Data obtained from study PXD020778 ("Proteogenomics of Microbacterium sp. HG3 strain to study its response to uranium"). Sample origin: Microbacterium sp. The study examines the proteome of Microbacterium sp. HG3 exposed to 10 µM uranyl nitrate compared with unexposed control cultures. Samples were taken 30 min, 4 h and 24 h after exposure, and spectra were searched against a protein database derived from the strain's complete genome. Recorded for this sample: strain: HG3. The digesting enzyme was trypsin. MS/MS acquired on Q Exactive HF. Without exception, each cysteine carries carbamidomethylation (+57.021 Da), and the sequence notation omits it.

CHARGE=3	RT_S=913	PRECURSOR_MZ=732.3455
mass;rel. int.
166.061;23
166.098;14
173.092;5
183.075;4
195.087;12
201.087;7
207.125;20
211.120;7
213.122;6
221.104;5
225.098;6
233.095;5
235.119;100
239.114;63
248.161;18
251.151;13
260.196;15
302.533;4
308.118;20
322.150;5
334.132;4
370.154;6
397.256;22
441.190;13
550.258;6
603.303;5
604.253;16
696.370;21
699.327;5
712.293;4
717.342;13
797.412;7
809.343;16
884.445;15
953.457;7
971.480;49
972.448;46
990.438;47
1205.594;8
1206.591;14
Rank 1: HTMAYLTGDPHSSTPSDHIK (prob. 99%)
PTMs: none
Elemental formula: C94H143N27O32S
Monoisotopic mass: 2194.0113 Da
Error: +1.5 ppm
Matched intensity: 71%
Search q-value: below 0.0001
Protein: Succinate dehydrogenase flavoprotein subunit (sdhA, A0A4Y4B7Z2)
Residues the ladder does not order: H1-T2, T7-D9, P10-H11, P15-D17, I19-K20
Peak labels: 235.119 = internal PH, 239.114 = b2, 971.480 = y9, 990.438 = b9, 397.256 = y3, 696.370 = y6, 207.125 = internal PH-CO, 604.253 = b5, 260.196 = y2, 884.445 = y8, 251.151 = internal HI, 441.190 = b4, 717.342 = b6, 1205.594 = y11, 953.457 = y9-H2O, 211.120 = a2, 797.412 = y7, 370.154 = b3, 550.258 = internal PSDHI, 225.098 = internal HS, 322.150 = internal PHS, 699.327 = b6-H2O, 233.095 = internal TM, 221.104 = b4^2, 603.303 = y11^2